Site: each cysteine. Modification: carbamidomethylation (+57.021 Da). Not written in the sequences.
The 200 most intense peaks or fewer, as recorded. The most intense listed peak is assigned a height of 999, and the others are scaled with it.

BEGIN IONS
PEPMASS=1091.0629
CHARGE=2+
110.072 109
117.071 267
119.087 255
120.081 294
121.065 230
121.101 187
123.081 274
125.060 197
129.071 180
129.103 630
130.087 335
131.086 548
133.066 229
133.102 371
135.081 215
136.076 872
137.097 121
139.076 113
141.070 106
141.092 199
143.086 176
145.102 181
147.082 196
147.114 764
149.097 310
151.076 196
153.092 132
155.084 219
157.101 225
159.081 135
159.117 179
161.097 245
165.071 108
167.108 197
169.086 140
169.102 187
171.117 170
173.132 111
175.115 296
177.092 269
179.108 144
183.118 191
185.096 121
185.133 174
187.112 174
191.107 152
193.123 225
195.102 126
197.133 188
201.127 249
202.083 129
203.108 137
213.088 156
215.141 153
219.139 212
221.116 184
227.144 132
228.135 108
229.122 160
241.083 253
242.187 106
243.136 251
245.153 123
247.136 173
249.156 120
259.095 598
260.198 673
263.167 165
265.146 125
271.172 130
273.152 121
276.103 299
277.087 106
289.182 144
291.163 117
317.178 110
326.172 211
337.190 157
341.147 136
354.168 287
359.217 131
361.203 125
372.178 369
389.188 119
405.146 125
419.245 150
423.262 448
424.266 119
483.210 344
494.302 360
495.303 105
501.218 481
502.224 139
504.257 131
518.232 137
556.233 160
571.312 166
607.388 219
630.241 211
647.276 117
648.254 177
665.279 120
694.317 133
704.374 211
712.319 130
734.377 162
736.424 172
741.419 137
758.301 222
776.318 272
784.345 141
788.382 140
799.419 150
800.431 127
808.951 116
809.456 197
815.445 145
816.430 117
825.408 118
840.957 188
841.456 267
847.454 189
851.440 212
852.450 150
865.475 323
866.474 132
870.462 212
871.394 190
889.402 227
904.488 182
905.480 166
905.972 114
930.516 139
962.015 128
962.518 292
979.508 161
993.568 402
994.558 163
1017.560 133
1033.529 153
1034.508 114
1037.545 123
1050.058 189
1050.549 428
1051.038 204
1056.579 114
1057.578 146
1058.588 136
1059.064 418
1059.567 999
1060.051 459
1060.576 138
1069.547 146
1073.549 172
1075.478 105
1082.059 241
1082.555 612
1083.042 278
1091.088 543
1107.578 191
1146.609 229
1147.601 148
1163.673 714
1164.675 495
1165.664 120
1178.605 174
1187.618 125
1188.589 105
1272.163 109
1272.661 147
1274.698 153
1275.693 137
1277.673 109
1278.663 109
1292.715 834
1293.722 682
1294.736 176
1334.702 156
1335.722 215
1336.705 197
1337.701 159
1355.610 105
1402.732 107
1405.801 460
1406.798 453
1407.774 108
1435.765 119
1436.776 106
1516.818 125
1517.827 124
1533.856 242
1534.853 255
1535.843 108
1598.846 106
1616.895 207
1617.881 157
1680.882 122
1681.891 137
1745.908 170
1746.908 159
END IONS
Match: (+42.01)-TDLEM(+15.99)QIEGLKEELAYLK (very likely)
Mods: acetylation on the N-terminus and oxidation on M5 | Precursor mass error: +8.7 ppm | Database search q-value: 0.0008 | Organism: Homo sapiens | Measured neutral mass: 2180.111 Da | Residues the ladder does not order: T1-D2
Fragment matches: 147.11 -> y1, 260.20 -> y2, 423.26 -> y3, 494.30 -> y4, 607.39 -> y5, 736.42 -> y6, 865.48 -> y7, 993.57 -> y8, 1163.67 -> y10, 1292.72 -> y11, 1405.80 -> y12, 1533.86 -> y13, 1680.88 -> y14, 840.96 -> y14++, 905.48 -> y15++, 962.02 -> y16++, 259.10 -> b2, 372.18 -> b3, 501.22 -> b4, 648.25 -> b5, 776.32 -> b6, 889.40 -> b7, 1075.48 -> b9, 129.10 -> y1-H2O, 130.09 -> y1-NH3, 242.19 -> y2-H2O, 847.45 -> y7-H2O, 1274.70 -> y11-H2O, 1516.82 -> y13-NH3, 1616.90 -> y14-CH4SO, 808.95 -> y14-CH4SO++, 241.08 -> b2-H2O, 354.17 -> b3-H2O, 483.21 -> b4-H2O, 630.24 -> b5-H2O, 712.32 -> b6-CH4SO, 758.30 -> b6-H2O, 825.41 -> b7-CH4SO, 871.39 -> b7-H2O, 1059.06 -> parent-CH4SO++, 1082.06 -> parent-H2O++, 1082.56 -> parent-NH3++, 215.14 -> int LE-CO, 229.12 -> int DL, 243.14 -> int LE, 276.10 -> int M(+15.99)Q, 277.09 -> int EM(+15.99), 389.19 -> int M(+15.99)QI, 405.15 -> int EM(+15.99)Q, 518.23 -> int LEM(+15.99)Q, 136.08 -> imm(Y), 424.27 -> y3 M+1, 495.30 -> y4 M+1, 502.22 -> b4 M+1, 809.46 -> y14-CH4SO++ M+1, 841.46 -> y14++ M+1, 866.47 -> y7 M+1, 962.52 -> y16++ M+1, 1059.57 -> parent-CH4SO++ M+1, 1164.68 -> y10 M+1, 1275.69 -> y11-H2O M+1, 1293.72 -> y11 M+1, 1294.74 -> y11 M+2, 1406.80 -> y12 M+1, 1517.83 -> y13-NH3 M+1, 1534.85 -> y13 M+1, 1535.84 -> y13 M+2, 1681.89 -> y14 M+1

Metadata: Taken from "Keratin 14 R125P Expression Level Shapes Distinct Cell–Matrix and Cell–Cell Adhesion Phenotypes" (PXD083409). The sample is from Homo sapiens. The sample: material: integrin adhesion complexes from keratinocytes; time: 72 h culture; extract: DTBP-crosslinked integrin adhesion complex isolation, in-gel trypsin digestion. The protease here was trypsin. The measurements were made on Q Exactive HF.